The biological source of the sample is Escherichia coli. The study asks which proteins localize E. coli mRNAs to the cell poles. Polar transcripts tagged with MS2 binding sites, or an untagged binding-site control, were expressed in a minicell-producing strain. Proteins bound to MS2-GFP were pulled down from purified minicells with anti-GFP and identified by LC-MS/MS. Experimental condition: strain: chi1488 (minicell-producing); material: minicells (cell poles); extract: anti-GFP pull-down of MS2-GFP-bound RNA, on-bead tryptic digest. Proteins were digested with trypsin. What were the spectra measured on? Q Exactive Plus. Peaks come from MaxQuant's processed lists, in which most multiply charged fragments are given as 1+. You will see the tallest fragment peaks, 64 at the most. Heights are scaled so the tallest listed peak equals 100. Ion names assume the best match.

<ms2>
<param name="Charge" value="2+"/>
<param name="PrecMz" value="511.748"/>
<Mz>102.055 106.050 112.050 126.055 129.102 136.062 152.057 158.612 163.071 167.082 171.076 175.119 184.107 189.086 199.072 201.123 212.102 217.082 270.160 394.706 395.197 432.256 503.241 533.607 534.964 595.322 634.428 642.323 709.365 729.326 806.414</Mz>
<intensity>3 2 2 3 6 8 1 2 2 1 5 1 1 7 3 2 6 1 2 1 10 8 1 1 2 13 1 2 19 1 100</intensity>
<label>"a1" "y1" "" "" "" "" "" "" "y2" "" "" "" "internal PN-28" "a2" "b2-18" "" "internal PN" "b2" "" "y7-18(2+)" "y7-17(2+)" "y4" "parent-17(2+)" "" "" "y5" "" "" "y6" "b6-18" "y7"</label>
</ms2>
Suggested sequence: ESPNYRLGS (prob. 99%)
Formula: C43H67N13O16
Calculated monoisotopic mass: 1021.4829 Da
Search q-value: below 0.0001
Organism: Escherichia coli